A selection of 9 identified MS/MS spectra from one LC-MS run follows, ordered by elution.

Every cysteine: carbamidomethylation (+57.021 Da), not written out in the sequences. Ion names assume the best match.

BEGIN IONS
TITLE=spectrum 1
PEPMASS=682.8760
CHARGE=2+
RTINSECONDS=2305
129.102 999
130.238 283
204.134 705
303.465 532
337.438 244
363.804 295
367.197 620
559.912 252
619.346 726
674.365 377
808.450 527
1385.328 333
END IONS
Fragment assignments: 204.13 is y2 +GK | 367.20 is y3 +Y | 808.45 is y7 | 129.10 is y1-H2O | 674.37 is p-NH3(2+)
Best hit: KADEIKEAIYGK [probable, 90%]
Chemical formula: C61H101N15O20
Mass error: +2.0 ppm
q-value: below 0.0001
Protein: Integral inner membrane protein (BATR1942_03175, A0ABM5LUN8)
Neutral mass: 1363.737 Da

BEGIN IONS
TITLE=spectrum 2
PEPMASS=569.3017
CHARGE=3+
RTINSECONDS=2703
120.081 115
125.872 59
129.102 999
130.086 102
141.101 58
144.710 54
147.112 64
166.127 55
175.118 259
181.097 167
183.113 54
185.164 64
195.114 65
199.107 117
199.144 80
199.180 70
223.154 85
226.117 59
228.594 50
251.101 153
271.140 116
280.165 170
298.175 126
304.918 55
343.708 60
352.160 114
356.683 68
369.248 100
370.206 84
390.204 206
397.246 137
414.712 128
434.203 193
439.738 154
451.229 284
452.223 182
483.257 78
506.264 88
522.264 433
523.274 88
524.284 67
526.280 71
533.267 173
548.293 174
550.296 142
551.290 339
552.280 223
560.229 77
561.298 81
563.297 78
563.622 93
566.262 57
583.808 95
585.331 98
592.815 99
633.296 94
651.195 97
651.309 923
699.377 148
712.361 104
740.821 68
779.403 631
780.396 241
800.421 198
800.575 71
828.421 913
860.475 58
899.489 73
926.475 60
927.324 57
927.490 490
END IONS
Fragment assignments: 175.12 is y1 +R | 451.23 is y3 +FE | 226.12 is y3(2+) | 522.26 is y4 +A | 651.31 is y5 +E | 779.40 is y6 +K | 390.20 is y6(2+) | 439.74 is y7(2+) +V | 585.33 is b5 | 699.38 is b6 +N | 828.42 is b7 +E | 414.71 is b7(2+) | 927.49 is b8 +V | 592.82 is b10(2+) +KE | 434.20 is y3-NH3 | 633.30 is y5-H2O | 552.28 is y9-H2O(2+) | 583.81 is b10-H2O(2+) | 185.16 is a2 | 800.42 is a7 | 899.49 is a8 | 563.30 is p-H2O(3+) | 563.62 is p-NH3(3+) | 120.08 is imm(F)
Best hit: IVRSENEVKEAFER [secure, 99%]
Chemical formula: C73H120N22O25
Mass error: +2.2 ppm
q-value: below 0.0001
Protein: Pyruvate carboxylase (BATR1942_05205, A0ABM5LVT0)
Neutral mass: 1704.883 Da

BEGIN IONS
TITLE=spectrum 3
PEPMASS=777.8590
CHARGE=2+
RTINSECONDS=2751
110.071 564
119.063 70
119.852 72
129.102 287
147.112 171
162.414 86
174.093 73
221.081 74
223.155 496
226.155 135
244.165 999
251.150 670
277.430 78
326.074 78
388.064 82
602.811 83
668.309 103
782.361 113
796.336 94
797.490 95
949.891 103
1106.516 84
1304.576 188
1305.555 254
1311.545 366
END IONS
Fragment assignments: 147.11 is y1 +K | 244.17 is y2 +P | 1304.58 is y11 | 251.15 is b2 +HL | 668.31 is b6 | 782.36 is b7 +N | 1311.55 is b11 | 129.10 is y1-H2O | 226.16 is y2-H2O | 223.16 is a2 | 110.07 is imm(H)
Best hit: HLGCTVNWNNDPK [probable, 90%]
Chemical formula: C66H99N21O21S
Mass error: -0.7 ppm
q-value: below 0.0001
Protein: Menaquinol:cytochrome c oxidoreductase (Iron-sulfur subunit) (BATR1942_09150, A0ABM5LY30)
Neutral mass: 1553.703 Da

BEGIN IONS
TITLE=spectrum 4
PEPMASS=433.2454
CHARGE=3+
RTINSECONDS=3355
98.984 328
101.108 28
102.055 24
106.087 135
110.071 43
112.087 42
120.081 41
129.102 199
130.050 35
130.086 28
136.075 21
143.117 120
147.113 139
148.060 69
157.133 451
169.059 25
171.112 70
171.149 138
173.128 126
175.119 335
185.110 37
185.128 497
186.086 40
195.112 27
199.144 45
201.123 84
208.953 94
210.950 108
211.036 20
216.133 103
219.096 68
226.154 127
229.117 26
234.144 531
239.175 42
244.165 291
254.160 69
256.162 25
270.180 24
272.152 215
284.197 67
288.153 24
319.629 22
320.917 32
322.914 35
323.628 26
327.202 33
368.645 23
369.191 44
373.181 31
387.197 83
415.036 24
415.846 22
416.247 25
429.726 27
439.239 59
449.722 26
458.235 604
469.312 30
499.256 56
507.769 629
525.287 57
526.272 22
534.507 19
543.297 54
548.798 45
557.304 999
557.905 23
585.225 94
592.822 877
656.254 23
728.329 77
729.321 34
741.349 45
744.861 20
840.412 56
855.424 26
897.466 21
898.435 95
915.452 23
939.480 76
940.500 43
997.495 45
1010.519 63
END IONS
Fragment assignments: 175.12 is y1 +R | 387.20 is y3 +PD | 543.30 is y4 +R | 272.15 is y4(2+) | 373.18 is y6(2+) +SD | 429.73 is y7(2+) +L | 915.45 is y8 +G | 458.24 is y8(2+) | 507.77 is y9(2+) +V | 557.30 is y10(2+) +V | 592.82 is y11(2+) +A | 185.13 is b2 +IA | 284.20 is b3 +V | 369.19 is y3-H2O | 525.29 is y4-H2O | 526.27 is y4-NH3 | 728.33 is y6-NH3 | 898.44 is y8-NH3 | 449.72 is y8-NH3(2+) | 997.50 is y9-NH3 | 499.26 is y9-NH3(2+) | 157.13 is a2 | 143.12 is int. AV-CO | 171.11 is int. AV | 171.15 is int. VV-CO | 173.13 is int. LS-CO | 199.14 is int. VV | 201.12 is int. LS | 254.16 is int. RP | 270.18 is int. AVV | 327.20 is int. AVVG | 112.09 is imm(R-NH3)
Best hit: IAVVGLSDRPDR [secure, 99%]
Chemical formula: C55H96N18O18
Mass error: -0.5 ppm
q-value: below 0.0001
Protein: CoA-binding protein (BATR1942_07075, A0ABM5LWR8)
Neutral mass: 1296.714 Da

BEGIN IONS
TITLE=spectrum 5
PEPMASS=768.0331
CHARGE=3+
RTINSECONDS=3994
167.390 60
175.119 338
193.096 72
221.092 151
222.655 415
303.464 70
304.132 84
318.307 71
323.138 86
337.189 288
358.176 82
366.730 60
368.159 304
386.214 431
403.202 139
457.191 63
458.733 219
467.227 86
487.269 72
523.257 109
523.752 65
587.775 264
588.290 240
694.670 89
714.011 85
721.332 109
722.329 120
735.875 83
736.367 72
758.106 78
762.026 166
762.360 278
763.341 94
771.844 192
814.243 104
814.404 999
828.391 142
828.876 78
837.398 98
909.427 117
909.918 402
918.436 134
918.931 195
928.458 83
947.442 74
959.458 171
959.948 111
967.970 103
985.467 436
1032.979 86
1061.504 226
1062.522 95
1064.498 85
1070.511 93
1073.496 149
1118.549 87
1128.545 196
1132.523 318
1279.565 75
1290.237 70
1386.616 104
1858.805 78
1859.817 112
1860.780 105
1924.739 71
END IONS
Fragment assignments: 175.12 is y1 +R | 222.66 is y3(2+) +LR | 337.19 is y5(2+) +ND | 458.73 is y7(2+) +NE | 523.26 is y8(2+) +E | 587.78 is y9(2+) +E | 918.44 is y14(2+) | 967.97 is y15(2+) +V | 694.67 is y16(3+) +F | 221.09 is b2 +YG | 368.16 is b3 +F | 467.23 is b4 +V | 1128.55 is b9 | 1386.62 is b11 +EE | 1858.81 is b15 | 1064.50 is b17(2+) +LR | 771.84 is y12-NH3(2+) | 828.39 is y13-NH3(2+) | 909.43 is y14-H2O(2+) | 909.92 is y14-NH3(2+) | 959.46 is y15-NH3(2+) | 1032.98 is y16-NH3(2+) | 1061.50 is y17-NH3(2+) | 193.10 is a2 | 762.03 is p-H2O(3+) | 762.36 is p-NH3(3+) | 918.93 is y14(2+)+i | 1859.82 is b15+i
Best hit: YGFVYINRDEENENDLRR [secure, 99%]
Chemical formula: C99H148N30O34
Mass error: +0.0 ppm
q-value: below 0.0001
Protein: Aryl-phospho-beta-d-glucosidase (BATR1942_20385, A0ABM5M498)
Neutral mass: 2301.077 Da

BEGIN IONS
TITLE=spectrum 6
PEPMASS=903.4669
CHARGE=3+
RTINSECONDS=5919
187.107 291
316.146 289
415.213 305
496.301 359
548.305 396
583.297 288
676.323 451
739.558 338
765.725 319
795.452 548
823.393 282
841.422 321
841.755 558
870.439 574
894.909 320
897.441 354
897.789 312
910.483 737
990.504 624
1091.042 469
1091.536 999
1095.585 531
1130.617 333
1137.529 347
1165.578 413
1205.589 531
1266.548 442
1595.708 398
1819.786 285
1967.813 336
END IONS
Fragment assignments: 496.30 is y4 | 795.45 is y6 +WL | 910.48 is y7 +D | 1095.59 is y9 +GK | 548.31 is y9(2+) | 1091.04 is y18(2+) | 841.42 is y21(3+) +IDI | 870.44 is y22(3+) +S | 187.11 is b2 +VS | 415.21 is b4 +ID | 897.44 is p-H2O(3+) | 897.79 is p-NH3(3+) | 316.15 is int. SID | 841.76 is y21(3+)+i | 1091.54 is y18(2+)+i
Best hit: VSIDISDHFNKLEDGKDWLHIAR [probable, 90%]
Chemical formula: C121H186N34O37
Mass error: +2.6 ppm
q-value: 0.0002
Protein: 2-oxoglutarate dehydrogenase E1 component (sucA, A0ABM5LXN8)
Neutral mass: 2707.379 Da

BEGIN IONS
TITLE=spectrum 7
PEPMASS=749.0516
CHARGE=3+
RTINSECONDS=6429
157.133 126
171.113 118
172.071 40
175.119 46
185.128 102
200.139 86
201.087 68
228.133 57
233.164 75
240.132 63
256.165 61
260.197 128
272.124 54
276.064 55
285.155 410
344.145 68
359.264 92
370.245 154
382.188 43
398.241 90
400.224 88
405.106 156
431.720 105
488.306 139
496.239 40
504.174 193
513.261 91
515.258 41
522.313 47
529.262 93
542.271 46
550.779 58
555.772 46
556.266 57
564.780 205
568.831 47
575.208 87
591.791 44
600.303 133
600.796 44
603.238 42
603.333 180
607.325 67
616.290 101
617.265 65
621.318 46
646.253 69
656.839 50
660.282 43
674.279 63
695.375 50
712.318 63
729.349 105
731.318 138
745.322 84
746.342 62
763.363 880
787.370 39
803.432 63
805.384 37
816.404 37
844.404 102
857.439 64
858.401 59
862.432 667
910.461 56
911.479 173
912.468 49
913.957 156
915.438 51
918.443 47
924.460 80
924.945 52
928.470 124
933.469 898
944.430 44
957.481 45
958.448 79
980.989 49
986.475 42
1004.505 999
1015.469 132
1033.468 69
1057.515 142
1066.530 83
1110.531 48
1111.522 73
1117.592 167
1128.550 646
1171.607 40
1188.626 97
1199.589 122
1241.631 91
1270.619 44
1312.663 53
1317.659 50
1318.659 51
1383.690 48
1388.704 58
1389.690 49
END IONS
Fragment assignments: 260.20 is y2 +LK | 359.26 is y3 +V | 488.31 is y4 +E | 603.33 is y5 +D | 763.36 is y6 +C | 382.19 is y6(2+) | 862.43 is y7 +V | 431.72 is y7(2+) | 933.47 is y8 +A | 1004.51 is y9 +A | 1117.59 is y10 +I | 1188.63 is y11 +A | 1317.66 is y12 +E | 1388.70 is y13 +A | 924.46 is y17(2+) | 980.99 is y18(2+) +L | 1066.53 is y20(2+) +GN | 171.11 is b2 +LG | 285.16 is b3 +N | 398.24 is b4 +L | 513.26 is b5 +D | 600.30 is b6 +S | 729.35 is b7 +E | 857.44 is b8 +K | 928.47 is b9 +A | 1057.52 is b10 +E | 529.26 is b10(2+) | 1128.55 is b11 +A | 564.78 is b11(2+) | 1241.63 is b12 +I | 621.32 is b12(2+) | 1312.66 is b13 +A | 656.84 is b13(2+) | 746.34 is y6-NH3 | 550.78 is y10-NH3(2+) | 1171.61 is y11-NH3 | 496.24 is b5-NH3 | 712.32 is b7-NH3 | 910.46 is b9-H2O | 1110.53 is b11-H2O | 1111.52 is b11-NH3 | 555.77 is b11-H2O(2+) | 556.27 is b11-NH3(2+) | 370.25 is a4 | 157.13 is int. AI-CO | 172.07 is int. GN | 185.13 is int. AI | 200.14 is int. KA | 201.09 is int. AE | 228.13 is int. NL | 256.17 is int. AIA | 272.12 is int. AEA | 276.06 is int. CD | 344.15 is int. DEV | 405.11 is int. CDE | 504.17 is int. VCDE | 1318.66 is y12+i
Best hit: LGNLDSEKAEAIAAVCDEVLK [secure, 99%]
Chemical formula: C95H161N25O35S
Mass error: +1.0 ppm
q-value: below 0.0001
Protein: Fumarate hydratase class II (fumC, A0ABM5M0W0)
Neutral mass: 2244.133 Da

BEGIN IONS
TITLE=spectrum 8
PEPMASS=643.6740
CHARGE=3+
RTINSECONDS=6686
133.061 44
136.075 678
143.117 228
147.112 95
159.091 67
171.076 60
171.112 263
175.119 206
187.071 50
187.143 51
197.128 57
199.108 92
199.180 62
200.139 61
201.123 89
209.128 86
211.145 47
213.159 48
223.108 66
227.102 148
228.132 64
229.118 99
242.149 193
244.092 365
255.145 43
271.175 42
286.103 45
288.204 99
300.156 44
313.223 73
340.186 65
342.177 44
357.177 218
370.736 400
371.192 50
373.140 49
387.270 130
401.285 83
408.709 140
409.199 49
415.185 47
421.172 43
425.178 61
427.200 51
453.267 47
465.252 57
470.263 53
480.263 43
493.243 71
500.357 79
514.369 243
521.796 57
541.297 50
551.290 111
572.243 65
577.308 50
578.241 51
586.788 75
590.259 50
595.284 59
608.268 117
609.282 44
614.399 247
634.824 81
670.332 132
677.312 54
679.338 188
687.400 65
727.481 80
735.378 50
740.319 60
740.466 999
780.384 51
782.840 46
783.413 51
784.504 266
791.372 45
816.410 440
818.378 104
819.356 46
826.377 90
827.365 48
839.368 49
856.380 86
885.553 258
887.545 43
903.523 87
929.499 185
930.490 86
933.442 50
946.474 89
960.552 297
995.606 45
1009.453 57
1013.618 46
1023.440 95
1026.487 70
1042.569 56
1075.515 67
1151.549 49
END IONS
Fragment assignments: 175.12 is y1 +R | 288.20 is y2 +L | 401.29 is y3 +I | 514.37 is y4 +L | 740.47 is y6 +PE | 370.74 is y6(2+) | 903.52 is y7 +Y | 960.55 is y8 +G | 856.38 is b9 | 1026.49 is b11 +IG | 271.18 is y2-NH3 | 425.18 is b5-NH3 | 595.28 is b7-NH3 | 1009.45 is b11-NH3 | 300.16 is int. AVE | 340.19 is int. PEL | 342.18 is int. GNVA | 415.19 is int. AVED | 453.27 is int. PELI | 136.08 is imm(Y)
Best hit: GNGNVAVEDIGYPELILR [probable, 90%]
Chemical formula: C85H137N23O28
Mass error: -0.1 ppm
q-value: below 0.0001
Protein: Dehydrogenase (BATR1942_18190, A0ABM5M369)
Neutral mass: 1928.000 Da
Probably co-isolated: VAAVEAEGDAQTGINIVLR, 3+, precursor 642.68. Ions: 171.11 is b2 | 242.15 is b3 | 387.27 is y3 | 470.26 is b5 | 500.36 is y4 | 541.30 is b6 | 614.40 is y5 | 727.48 is y6 | 784.50 is y7 | 885.55 is y8

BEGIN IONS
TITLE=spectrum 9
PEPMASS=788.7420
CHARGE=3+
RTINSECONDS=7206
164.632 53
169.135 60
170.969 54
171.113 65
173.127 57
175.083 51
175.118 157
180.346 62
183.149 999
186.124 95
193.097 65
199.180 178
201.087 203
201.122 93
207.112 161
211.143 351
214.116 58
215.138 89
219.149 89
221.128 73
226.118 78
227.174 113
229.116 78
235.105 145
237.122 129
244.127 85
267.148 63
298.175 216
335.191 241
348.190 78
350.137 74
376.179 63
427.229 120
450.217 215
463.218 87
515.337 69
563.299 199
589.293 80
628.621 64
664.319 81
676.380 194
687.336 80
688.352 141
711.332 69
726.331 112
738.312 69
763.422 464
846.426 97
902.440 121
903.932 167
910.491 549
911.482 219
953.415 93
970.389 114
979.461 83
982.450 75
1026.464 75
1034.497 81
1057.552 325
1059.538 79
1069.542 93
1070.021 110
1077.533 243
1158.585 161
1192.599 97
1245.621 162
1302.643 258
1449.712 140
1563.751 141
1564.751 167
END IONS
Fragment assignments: 335.19 is y3 +STK | 450.22 is y4 +D | 563.30 is y5 +L | 676.38 is y6 +L | 763.42 is y7 +S | 910.49 is y8 +F | 1057.55 is y9 +F | 1158.59 is y10 +T | 1245.62 is y11 +S | 1302.64 is y12 +G | 1449.71 is y13 +F | 1563.75 is y14 +N | 846.43 is y15(2+) +K | 903.93 is y16(2+) +D | 1077.53 is y19(2+) +SFL | 211.14 is b2 +PI | 298.18 is b3 +S | 427.23 is b4-H2O | 183.15 is a2 | 173.13 is int. IS-CO | 199.18 is int. LL-CO | 201.12 is int. IS | 207.11 is int. SF-CO | 227.17 is int. LL | 229.12 is int. LD | 235.11 is int. SF | 244.13 is int. DK | 348.19 is int. ISF | 463.22 is int. SFLD | 1564.75 is y14+i
Best hit: PISFLDKNFGSTFFSLLDSTK [secure, 99%]
Chemical formula: C111H166N24O33
Mass error: -0.3 ppm
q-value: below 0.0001
Protein: PLD phosphodiesterase domain-containing protein (BATR1942_18105, A0ABM5M324)
Neutral mass: 2363.204 Da

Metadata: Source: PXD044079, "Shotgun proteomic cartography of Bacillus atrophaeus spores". Organism: Bacillus atrophaeus ATCC 9372. enzyme=trypsin. Measured on Q Exactive HF.